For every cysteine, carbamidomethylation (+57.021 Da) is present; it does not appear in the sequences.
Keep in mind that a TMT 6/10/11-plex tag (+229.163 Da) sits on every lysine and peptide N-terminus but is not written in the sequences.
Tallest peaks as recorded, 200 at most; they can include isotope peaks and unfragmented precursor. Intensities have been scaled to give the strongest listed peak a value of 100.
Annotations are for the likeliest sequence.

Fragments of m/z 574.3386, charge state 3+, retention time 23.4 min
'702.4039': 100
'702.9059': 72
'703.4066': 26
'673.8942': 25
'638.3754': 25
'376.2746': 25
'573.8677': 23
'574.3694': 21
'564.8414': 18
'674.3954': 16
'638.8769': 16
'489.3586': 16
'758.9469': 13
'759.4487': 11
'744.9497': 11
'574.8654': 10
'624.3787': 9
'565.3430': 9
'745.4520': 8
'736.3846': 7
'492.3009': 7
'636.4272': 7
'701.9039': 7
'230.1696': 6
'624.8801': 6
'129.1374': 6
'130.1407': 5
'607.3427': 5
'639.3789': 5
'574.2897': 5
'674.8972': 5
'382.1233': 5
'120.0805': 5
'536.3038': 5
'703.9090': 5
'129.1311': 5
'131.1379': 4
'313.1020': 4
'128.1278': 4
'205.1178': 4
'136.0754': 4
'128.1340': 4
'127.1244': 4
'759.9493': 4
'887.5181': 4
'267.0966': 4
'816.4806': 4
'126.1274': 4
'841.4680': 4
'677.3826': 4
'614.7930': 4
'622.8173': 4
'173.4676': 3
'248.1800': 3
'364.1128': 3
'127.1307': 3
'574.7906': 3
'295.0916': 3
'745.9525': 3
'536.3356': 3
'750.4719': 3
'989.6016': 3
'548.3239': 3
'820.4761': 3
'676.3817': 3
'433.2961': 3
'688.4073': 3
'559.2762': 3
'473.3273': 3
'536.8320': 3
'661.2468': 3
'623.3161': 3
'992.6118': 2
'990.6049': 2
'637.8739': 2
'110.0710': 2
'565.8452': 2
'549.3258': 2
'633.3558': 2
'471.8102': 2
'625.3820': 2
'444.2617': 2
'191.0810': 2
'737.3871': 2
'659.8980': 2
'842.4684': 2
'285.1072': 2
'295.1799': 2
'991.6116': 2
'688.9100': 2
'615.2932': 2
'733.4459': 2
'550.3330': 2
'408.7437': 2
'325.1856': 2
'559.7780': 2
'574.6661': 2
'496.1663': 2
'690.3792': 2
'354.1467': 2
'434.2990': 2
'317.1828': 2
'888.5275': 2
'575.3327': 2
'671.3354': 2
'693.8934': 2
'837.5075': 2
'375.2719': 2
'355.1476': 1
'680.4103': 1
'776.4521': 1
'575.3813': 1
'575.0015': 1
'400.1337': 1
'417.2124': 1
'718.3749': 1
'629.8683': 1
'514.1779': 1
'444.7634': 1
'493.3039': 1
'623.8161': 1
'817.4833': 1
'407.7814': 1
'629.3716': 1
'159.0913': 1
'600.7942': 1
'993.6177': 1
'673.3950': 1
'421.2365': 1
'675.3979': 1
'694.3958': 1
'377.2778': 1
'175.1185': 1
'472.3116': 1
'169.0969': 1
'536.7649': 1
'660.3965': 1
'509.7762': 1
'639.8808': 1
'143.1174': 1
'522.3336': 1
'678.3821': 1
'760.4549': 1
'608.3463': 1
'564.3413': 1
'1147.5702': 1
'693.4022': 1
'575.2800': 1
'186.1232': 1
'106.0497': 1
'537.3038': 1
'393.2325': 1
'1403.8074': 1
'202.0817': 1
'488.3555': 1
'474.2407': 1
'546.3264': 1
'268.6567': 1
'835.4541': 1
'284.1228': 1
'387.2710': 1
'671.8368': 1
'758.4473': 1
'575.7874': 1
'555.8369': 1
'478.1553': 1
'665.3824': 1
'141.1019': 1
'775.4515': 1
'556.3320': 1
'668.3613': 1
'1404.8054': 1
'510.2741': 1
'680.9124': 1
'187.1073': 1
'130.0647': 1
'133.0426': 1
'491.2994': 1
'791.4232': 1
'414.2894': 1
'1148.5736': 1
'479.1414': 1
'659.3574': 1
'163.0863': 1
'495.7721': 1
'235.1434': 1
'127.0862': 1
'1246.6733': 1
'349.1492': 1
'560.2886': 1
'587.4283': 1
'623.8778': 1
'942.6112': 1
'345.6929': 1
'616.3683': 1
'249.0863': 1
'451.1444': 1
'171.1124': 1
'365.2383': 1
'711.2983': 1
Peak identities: 106.0497 = y1, 120.0805 = imm(F), 126.1274 = reporter, 127.1244 = reporter, 127.1307 = reporter, 128.1278 = reporter, 128.1340 = reporter, 129.1311 = reporter, 129.1374 = reporter, 130.1407 = reporter, 131.1379 = reporter, 143.1174 = GL-CO internal, 171.1124 = GL internal, 187.1073 = y2-H2O, 205.1178 = y2, 230.1696 = intact tag, 407.7814 = b3^2, 471.8102 = b4^2, 472.3116 = b4^2 iso1, 536.3356 = b5^2, 536.8320 = b5^2 iso1, 555.8369 = b6-H2O^2, 564.8414 = b6^2, 565.3430 = b6^2 iso1, 565.8452 = b6^2 iso2, 587.4283 = b1, 629.3716 = b7-H2O^2, 629.8683 = b7-NH3^2, 638.3754 = b7^2, 638.8769 = b7^2 iso1, 639.3789 = b7^2 iso2, 639.8808 = b7^2 iso3, 665.3824 = b8-NH3^2, 673.8942 = b8^2, 674.3954 = b8^2 iso1, 674.8972 = b8^2 iso2, 675.3979 = b8^2 iso3, 693.4022 = b9-H2O^2, 693.8934 = b9-NH3^2, 694.3958 = b9-NH3^2 iso1, 702.4039 = b9^2, 702.9059 = b9^2 iso1, 703.4066 = b9^2 iso2, 703.9090 = b9^2 iso3, 758.9469 = b10^2, 759.4487 = b10^2 iso1, 759.9493 = b10^2 iso2, 760.4549 = b10^2 iso3, 942.6112 = b4, 1403.8074 = b9, 1404.8054 = b9 iso1
Peptide: KVQQEGFAGLVS
Confidence: secure
Matched intensity: 52%
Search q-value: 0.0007
Protein's organism: Chaetomium thermophilum

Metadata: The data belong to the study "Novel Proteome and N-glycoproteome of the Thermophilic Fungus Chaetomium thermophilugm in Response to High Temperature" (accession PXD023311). The biological material was derived from Thermochaetoides thermophila. Conditions of this sample: strain: CGMCC 3.17990; material: mycelium; medium: CCM medium; time: 3 days growth; temperature: 30, 50 and 55 °C mixed in one TMT set; fraction: 10. The proteins were cleaved with trypsin. Which instrument and fragmentation? Q Exactive Plus and HCD.